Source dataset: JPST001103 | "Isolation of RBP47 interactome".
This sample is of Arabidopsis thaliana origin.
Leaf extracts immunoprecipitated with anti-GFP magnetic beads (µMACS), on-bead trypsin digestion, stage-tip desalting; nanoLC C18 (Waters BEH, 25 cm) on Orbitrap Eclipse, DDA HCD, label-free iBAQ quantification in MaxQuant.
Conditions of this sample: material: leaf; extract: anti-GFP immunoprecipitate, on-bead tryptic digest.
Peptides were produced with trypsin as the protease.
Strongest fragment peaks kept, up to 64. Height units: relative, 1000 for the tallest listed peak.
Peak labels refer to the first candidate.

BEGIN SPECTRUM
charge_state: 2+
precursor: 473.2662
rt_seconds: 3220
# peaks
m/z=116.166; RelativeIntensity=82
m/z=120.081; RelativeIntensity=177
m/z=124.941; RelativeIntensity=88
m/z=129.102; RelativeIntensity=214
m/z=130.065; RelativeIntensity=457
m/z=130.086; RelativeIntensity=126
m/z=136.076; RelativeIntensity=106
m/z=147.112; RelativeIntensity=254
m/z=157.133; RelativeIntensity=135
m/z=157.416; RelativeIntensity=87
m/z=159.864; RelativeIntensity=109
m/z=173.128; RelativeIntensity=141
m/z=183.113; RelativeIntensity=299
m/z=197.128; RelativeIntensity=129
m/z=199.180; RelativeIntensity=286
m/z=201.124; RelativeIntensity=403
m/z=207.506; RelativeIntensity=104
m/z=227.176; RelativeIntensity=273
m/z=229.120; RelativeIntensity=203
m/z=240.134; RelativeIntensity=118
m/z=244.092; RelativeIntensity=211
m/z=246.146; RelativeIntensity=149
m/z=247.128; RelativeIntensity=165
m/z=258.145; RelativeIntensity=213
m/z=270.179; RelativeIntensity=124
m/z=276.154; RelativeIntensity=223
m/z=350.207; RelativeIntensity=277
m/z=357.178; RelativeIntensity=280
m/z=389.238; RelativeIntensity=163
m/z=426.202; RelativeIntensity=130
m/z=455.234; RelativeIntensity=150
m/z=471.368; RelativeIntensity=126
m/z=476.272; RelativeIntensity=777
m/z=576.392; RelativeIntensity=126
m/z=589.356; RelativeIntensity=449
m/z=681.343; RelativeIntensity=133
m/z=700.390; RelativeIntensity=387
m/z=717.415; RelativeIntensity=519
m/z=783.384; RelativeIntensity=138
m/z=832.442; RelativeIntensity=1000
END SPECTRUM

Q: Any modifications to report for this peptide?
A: Negative.

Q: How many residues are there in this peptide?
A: 8 amino acid residues.

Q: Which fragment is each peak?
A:
y(1): 147.112
y(2): 276.154
y(3): 389.238
y(4): 476.272
y(5): 589.356
y(6): 717.415
y(7): 832.442
b(2): 229.120
b(3): 357.178
y(1)-H2O: 129.102
y(1)-NH3: 130.086
y(2)-H2O: 258.145
y(6)-NH3: 700.390
y(6)-H2O^2+: 350.207
a(2): 201.124
int(DQ): 244.092

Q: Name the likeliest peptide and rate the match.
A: LDQISLEK (0.99)